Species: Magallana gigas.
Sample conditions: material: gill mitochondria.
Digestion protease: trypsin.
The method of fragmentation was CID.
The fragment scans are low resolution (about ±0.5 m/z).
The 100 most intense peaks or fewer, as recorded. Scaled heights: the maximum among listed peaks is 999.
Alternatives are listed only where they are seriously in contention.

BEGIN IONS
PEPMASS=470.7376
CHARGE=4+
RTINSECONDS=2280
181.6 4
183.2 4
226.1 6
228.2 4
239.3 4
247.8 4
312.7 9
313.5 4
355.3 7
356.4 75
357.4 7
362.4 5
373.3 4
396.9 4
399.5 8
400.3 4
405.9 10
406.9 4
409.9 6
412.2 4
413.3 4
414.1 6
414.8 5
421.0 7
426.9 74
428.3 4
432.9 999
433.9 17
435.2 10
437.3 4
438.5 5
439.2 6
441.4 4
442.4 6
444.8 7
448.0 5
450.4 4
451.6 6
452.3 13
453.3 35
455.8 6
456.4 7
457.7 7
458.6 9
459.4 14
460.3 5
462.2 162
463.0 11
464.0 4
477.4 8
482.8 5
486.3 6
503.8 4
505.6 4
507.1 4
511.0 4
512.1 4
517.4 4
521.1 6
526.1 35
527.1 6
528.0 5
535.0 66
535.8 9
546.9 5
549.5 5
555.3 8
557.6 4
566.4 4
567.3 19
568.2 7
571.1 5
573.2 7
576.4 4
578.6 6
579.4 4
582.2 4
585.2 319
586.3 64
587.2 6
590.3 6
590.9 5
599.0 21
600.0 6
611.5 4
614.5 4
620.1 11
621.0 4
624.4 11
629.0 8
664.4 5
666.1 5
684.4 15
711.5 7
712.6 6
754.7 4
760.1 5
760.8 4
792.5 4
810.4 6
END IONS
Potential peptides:
1) [Acetyl]-SDKPDVKEVESFDKSK (confidence 90%)
PTMs: acetylation on the N-terminus; Share of listed intensity explained: 71%; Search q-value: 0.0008; Order taken from the database: S1-D5, E8-E10, S11-K16
Peak labels: 356.4: y6 2+, 432.9: y11 3+, 453.3: b4-NH3, 462.2: b8-H2O 2+ or y8-NH3 2+, 526.1: y9-H2O 2+, 535.0: y9 2+, 585.2: b5 or b10 2+, 599.0: y10 2+